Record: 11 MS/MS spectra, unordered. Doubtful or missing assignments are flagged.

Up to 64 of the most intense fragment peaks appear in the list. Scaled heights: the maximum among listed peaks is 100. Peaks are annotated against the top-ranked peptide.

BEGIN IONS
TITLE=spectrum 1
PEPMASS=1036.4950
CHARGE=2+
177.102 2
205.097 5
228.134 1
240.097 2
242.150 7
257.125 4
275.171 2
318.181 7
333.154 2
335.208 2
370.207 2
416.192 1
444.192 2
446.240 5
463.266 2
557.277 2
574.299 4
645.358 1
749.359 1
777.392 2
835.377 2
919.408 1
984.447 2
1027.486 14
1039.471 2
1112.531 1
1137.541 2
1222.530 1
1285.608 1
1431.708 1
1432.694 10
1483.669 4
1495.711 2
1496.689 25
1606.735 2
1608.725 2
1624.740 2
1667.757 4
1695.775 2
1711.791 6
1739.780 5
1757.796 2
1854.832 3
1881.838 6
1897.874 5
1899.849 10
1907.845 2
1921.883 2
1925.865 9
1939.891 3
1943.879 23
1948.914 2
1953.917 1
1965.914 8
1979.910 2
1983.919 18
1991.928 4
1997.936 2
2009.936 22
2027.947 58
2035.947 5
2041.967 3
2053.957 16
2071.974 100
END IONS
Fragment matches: no assignments
Leading candidate: no peptide assigned

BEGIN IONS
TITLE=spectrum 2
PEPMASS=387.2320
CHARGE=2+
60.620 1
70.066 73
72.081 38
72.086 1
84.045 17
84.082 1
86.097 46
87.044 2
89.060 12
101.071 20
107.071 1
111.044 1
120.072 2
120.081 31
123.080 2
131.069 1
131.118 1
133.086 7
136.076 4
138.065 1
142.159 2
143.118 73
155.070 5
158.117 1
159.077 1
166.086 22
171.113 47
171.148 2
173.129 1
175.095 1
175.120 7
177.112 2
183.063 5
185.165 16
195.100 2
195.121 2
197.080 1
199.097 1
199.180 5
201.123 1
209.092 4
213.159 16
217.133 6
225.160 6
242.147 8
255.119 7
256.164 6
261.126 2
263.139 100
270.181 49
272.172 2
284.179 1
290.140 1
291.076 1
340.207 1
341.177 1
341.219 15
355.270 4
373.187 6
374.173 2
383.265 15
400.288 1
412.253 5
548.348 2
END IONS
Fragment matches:
- y(1), 166.086
- y(2), 263.139
- b(2), 171.113
- b(3), 270.181
- b(4), 383.265
- y(3)-18, 373.187
- y(3)-17, 374.173
- a(2), 143.118
- a(4), 355.270
- internal VL-28, 185.165
- internal VL, 213.159
- internal VLQ, 341.219
- imm P, 70.066
- imm V, 72.081
- imm Q-17, 84.045
- imm L/I, 86.097
- imm Q, 101.071
- imm F, 120.081
Leading candidate: AVVLQPF
ID confidence: 90%
Elemental formula: C38H60N8O9; Mass error: +1.4 ppm; Matched intensity: 82%; Backbone bonds with an ion: 5 of 6; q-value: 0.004

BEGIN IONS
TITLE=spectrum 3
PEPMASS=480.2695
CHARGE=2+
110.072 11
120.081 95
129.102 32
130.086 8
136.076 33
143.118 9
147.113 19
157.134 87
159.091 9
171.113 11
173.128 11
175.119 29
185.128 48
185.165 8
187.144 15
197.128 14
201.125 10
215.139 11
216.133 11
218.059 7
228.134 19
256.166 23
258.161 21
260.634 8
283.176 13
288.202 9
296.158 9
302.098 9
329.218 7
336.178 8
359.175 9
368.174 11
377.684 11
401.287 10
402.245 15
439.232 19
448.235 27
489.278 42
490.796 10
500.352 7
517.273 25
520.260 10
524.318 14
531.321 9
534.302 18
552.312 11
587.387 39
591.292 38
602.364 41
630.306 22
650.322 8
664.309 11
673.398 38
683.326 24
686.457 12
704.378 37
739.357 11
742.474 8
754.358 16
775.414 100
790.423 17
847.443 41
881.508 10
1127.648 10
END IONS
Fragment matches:
- y(1), 175.119
- y(4), 591.292
- y(5), 704.378
- y(6), 775.414
- b(2), 185.128
- b(3), 256.166
- a(2), 157.134
Leading candidate: AIALELC[Propionamide]R
ID confidence: 55%
Lower-ranked matches: other (45%)

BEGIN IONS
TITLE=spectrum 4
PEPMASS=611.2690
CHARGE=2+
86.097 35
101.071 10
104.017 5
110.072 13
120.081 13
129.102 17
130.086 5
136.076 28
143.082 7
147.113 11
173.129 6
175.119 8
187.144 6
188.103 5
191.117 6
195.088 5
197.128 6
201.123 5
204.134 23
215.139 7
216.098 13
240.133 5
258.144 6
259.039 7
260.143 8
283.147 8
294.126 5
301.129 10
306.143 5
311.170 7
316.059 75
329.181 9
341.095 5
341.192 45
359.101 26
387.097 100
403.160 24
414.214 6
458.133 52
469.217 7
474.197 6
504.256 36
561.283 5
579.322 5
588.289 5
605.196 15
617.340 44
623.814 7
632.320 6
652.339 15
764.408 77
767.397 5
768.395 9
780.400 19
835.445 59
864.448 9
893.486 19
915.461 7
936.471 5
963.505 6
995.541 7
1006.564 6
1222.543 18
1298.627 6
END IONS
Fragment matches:
- y(1), 147.113
- y(2), 204.134
- y(3), 341.192
- y(4), 504.256
- y(5), 617.340
- y(6), 764.408
- y(7), 835.445
- y(9), 963.505
- b(2), 259.039
- b(3), 316.059
- b(4), 387.097
- b(5), 458.133
- b(6), 605.196
- y(1)-18, 129.102
- y(1)-17, 130.086
- a(4), 359.101
- internal AA, 143.082
- internal HG, 195.088
- internal YH, 301.129
- internal LYH, 414.214
- internal FLYH, 561.283
- imm L/I, 86.097
- imm H, 110.072
- imm F, 120.081
- imm Y, 136.076
Leading candidate: C[Pyro-carbamidomethyl]DGAAFLYHGK
ID confidence: 70%
Lower-ranked matches: other (30%)

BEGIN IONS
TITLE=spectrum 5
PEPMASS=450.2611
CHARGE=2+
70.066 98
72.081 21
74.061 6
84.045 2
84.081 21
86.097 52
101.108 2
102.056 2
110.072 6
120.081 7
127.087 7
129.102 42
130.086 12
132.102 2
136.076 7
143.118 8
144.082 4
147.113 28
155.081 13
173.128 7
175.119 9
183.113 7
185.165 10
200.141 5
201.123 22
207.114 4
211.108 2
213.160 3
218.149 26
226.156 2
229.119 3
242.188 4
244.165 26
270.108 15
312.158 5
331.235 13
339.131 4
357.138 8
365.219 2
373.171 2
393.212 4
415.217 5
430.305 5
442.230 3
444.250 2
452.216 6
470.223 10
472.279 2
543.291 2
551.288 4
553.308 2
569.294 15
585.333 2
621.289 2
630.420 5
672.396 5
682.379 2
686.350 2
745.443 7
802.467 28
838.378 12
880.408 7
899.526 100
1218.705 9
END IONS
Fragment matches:
- y(1), 147.113
- y(2), 218.149
- y(3), 331.235
- y(4), 430.305
- y(6), 630.420
- y(7), 745.443
- y(8), 802.467
- b(2), 155.081
- b(3), 270.108
- b(4), 357.138
- b(5), 470.223
- b(6), 569.294
- b(7), 682.379
- y(1)-18, 129.102
- y(1)-17, 130.086
- y(2)-18, 200.141
- y(2)-17, 201.123
- b(4)-18, 339.131
- b(5)-18, 452.216
- b(6)-18, 551.288
- a(2), 127.087
- a(5), 442.230
- internal IV-28, 185.165
- internal IV, 213.160
- internal GDSI, 373.171
- internal DSIV, 415.217
- imm P, 70.066
- imm V, 72.081
- imm K-17, 84.081
- imm L/I, 86.097
- imm K, 101.108
Leading candidate: PGDSIVIAK
ID confidence: 90%
Elemental formula: C40H70N10O13; Mass error: -5.3 ppm; Matched intensity: 65%; Backbone bonds with an ion: 8 of 8; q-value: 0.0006

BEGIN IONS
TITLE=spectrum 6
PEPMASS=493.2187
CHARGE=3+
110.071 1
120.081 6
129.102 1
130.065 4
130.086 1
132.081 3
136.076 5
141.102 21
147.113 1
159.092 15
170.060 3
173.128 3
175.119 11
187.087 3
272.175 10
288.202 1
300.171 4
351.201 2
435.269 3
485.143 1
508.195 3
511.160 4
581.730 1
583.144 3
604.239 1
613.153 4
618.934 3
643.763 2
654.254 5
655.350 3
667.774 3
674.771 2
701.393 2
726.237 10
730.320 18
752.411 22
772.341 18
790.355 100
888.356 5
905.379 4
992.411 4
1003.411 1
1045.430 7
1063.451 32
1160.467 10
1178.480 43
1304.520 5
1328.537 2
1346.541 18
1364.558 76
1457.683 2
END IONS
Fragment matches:
- y(1), 175.119
- y(2), 288.202
- y(3), 435.269
- y(5), 655.350
- y(6), 752.411
- y(7), 905.379
- y(8), 992.411
- y(9), 1063.451
- y(10), 1178.480
- y(11), 1364.558
- b(2), 300.171
- b(6), 726.237
- y(7)-17, 888.356
- y(9)-18, 1045.430
- y(10)-18, 1160.467
- y(11)-18, 1346.541
- a(2), 272.175
- imm F, 120.081
- imm Y, 136.076
- imm W, 159.092
Leading candidate: IWDASDPGYFLR plus a calcium ion in place of two protons (+37.947 Da), site not determined
ID confidence: 90%

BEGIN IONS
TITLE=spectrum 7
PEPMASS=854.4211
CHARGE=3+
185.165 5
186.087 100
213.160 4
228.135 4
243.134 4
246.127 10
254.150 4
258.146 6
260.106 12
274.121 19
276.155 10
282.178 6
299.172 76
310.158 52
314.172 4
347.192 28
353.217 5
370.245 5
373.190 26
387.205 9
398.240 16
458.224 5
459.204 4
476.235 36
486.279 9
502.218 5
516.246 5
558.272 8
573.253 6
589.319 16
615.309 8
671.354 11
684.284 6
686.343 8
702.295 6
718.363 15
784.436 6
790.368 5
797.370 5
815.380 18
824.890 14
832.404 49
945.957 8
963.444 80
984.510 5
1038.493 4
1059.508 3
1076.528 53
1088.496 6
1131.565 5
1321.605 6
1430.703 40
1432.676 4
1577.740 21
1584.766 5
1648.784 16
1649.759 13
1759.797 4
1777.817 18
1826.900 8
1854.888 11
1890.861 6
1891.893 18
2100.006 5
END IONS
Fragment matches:
- y(2), 276.155
- y(3), 347.192
- y(4), 476.235
- y(5), 589.319
- y(6), 718.363
- y(7), 832.404
- y(8), 963.444
- y(9), 1076.528
- y(10), 1430.703
- y(11), 1577.740
- y(12), 1648.784
- y(12)^2+, 824.890
- y(13), 1777.817
- y(14)^2+, 945.957
- b(2), 186.087
- b(3), 299.172
- b(4), 398.240
- b(5), 558.272
- b(6), 671.354
- b(7), 784.436
- b(9), 984.510
- y(2)-18, 258.146
- y(4)-18, 458.224
- y(4)-17, 459.204
- y(7)-17, 815.380
- y(9)-17, 1059.508
- y(12)-64, 1584.766
- y(13)-18, 1759.797
- y(14)-64, 1826.900
- y(16)-64, 2100.006
- a(4), 370.245
- internal IV-28, 185.165
- internal IV, 213.160
- internal IE, 243.134
- internal C[Carbamidomethyl]I-28, 246.127
- internal VC[Carbamidomethyl], 260.106
- internal C[Carbamidomethyl]I, 274.121
- internal IEA, 314.172
- internal IVC[Carbamidomethyl], 373.190
- internal C[Carbamidomethyl]II, 387.205
- internal M[Oxidation]K[Biotin], 502.218
- internal C[Carbamidomethyl]IIE, 516.246
- internal AM[Oxidation]K[Biotin], 573.253
- internal EAM[Oxidation]K[Biotin], 702.295
Leading candidate: GQIVC[Carbamidomethyl]IIEAM[Oxidation]K[Biotin]LMNEIEAEK
ID confidence: 90%
Elemental formula: C109H185N27O35S4; Mass error: +0.2 ppm; Matched intensity: 81%; Backbone bonds with an ion: 17 of 19; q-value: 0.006

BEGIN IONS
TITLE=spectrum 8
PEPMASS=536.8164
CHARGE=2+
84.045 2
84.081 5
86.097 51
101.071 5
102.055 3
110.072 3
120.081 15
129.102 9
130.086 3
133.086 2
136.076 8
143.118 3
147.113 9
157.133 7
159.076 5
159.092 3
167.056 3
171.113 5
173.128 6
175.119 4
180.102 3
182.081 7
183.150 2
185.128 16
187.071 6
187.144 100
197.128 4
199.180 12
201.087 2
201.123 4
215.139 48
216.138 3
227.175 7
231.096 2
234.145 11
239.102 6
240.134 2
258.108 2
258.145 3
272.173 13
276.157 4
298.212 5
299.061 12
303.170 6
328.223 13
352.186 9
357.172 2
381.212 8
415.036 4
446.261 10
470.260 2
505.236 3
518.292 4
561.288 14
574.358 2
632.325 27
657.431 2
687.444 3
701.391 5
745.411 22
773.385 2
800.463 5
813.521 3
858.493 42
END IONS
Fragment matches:
- y(1), 147.113
- y(2), 276.157
- y(4), 446.261
- y(5), 561.288
- y(6), 632.325
- y(7), 745.411
- y(8), 858.493
- b(2), 215.139
- b(3), 328.223
- y(1)-18, 129.102
- y(1)-17, 130.086
- y(2)-18, 258.145
- b(2)-18, 197.128
- a(2), 187.144
- internal GI-28, 143.118
- internal LA-28, 157.133
- internal AN[Deamidated]-28, 159.076
- internal GI, 171.113
- internal LA, 185.128
- internal AN[Deamidated], 187.071
- internal IL-28, 199.180
- internal IL, 227.175
- internal LLA, 298.212
- imm E-18, 84.045
- imm K-17, 84.081
- imm L/I, 86.097
- imm E, 102.055
Leading candidate: TILLAN[Deamidated]GIEK
ID confidence: 99%
Elemental formula: C48H85N11O16; Mass error: +0.6 ppm; Matched intensity: 71%; Backbone bonds with an ion: 7 of 9; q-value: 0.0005

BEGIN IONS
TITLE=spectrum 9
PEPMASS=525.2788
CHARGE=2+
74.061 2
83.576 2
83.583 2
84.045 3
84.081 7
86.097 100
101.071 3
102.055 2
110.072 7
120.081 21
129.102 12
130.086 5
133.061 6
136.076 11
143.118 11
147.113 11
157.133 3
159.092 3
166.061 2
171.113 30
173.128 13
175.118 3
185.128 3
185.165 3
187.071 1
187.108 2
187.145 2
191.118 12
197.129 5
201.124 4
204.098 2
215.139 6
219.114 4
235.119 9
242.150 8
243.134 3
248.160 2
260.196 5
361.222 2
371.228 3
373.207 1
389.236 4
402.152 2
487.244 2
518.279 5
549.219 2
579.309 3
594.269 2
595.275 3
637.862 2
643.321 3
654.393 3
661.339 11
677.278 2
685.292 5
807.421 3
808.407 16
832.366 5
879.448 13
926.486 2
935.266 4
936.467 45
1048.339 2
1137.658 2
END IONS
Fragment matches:
- y(1), 147.113
- y(2), 260.196
- y(3), 389.236
- y(4), 518.279
- y(5), 661.339
- y(6), 808.407
- y(7), 879.448
- y(8), 936.467
- b(2), 171.113
- b(3), 242.150
- y(1)-18, 129.102
- y(1)-17, 130.086
- y(3)-18, 371.228
- a(2), 143.118
- internal AF-28, 191.118
- internal EL-28, 215.139
- internal AF, 219.114
- internal EL, 243.134
- internal E[Methyl]EE, 402.152
- internal FE[Methyl]EE, 549.219
- imm E-18, 84.045
- imm K-17, 84.081
- imm L/I, 86.097
- imm E, 102.055
- imm F, 120.081
Leading candidate: IGAFE[Methyl]EELK
ID confidence: 85%
Lower-ranked matches: other (15%)
Elemental formula: C48H76N10O16; Mass error: -1.0 ppm; Matched intensity: 71%; Backbone bonds with an ion: 8 of 8; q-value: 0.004

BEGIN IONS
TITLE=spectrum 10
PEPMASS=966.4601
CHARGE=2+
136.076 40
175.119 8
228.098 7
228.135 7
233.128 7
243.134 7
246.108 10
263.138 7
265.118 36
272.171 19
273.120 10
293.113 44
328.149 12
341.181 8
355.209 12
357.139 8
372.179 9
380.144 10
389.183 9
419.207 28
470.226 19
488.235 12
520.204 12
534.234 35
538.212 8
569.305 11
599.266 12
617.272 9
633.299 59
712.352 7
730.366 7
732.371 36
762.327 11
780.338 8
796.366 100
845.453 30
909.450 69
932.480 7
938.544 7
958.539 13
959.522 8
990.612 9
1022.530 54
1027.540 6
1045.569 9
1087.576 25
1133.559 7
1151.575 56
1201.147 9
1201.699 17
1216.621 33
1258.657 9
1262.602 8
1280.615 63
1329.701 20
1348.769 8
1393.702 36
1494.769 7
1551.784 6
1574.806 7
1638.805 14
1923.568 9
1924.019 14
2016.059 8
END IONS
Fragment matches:
- y(1), 175.119
- y(2), 272.171
- y(3), 419.207
- y(4), 534.234
- y(5), 633.299
- y(6), 796.366
- y(7), 909.450
- y(8), 1022.530
- y(9), 1151.575
- y(10), 1280.615
- y(11), 1393.702
- y(13), 1551.784
- y(14), 1638.805
- b(2), 293.113
- b(3), 380.144
- b(5), 538.212
- b(7), 780.338
- y(3)-64, 355.209
- y(5)-64, 569.305
- y(6)-64, 732.371
- y(7)-64, 845.453
- y(8)-64, 958.539
- y(9)-64, 1087.576
- y(9)-18, 1133.559
- y(10)-64, 1216.621
- y(10)-18, 1262.602
- y(11)-64, 1329.701
- y(14)-64, 1574.806
- b(5)-18, 520.204
- b(7)-18, 762.327
- a(2), 265.118
- internal SGT-18, 228.098
- internal LE, 243.134
- internal SGT, 246.108
- internal YV, 263.138
- internal LEE, 372.179
- imm Y, 136.076
Leading candidate: YESGTLEELLYVDM[Oxidation]PR via the M+1 peak
ID confidence: 99%
Elemental formula: C85H131N19O30S; Matched intensity: 79%; Backbone bonds with an ion: 13 of 15; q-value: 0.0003

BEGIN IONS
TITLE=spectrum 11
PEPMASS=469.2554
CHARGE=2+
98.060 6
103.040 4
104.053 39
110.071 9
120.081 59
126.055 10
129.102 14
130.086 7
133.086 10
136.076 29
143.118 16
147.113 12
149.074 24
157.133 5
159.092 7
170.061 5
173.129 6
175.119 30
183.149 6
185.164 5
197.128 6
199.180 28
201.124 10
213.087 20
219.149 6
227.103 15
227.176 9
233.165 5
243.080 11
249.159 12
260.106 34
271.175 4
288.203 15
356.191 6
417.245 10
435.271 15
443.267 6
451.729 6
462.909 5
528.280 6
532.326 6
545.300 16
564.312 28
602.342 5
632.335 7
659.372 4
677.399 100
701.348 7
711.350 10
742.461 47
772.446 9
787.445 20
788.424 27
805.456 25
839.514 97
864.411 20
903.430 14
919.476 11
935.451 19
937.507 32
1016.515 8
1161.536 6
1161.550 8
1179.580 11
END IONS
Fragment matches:
- y(1), 175.119
- y(2), 288.203
- y(3), 435.271
- y(4), 564.312
- y(5), 677.399
- y(6), 805.456
- b(2), 260.106
- y(2)-17, 271.175
- y(6)-18, 787.445
- y(6)-17, 788.424
- b(2)-17, 243.080
- imm M, 104.053
- imm F, 120.081
Leading candidate: MQLEFLR via the M+1 peak
ID confidence: 99%
Elemental formula: C42H69N11O11S; Matched intensity: 38%; Backbone bonds with an ion: 6 of 6; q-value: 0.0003

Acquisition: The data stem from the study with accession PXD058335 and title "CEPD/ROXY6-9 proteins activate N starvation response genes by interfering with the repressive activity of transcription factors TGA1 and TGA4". The sample under study is from Arabidopsis thaliana. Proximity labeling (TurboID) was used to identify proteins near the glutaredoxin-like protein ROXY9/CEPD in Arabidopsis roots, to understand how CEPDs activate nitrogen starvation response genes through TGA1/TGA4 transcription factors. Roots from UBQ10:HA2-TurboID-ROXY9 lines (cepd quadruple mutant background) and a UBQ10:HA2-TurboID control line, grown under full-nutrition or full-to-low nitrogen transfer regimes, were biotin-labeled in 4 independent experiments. Cleaved with trypsin. The spectra were recorded on Q Exactive HF. Fragment peaks have been charge-reduced to 1+ wherever their charge could be determined.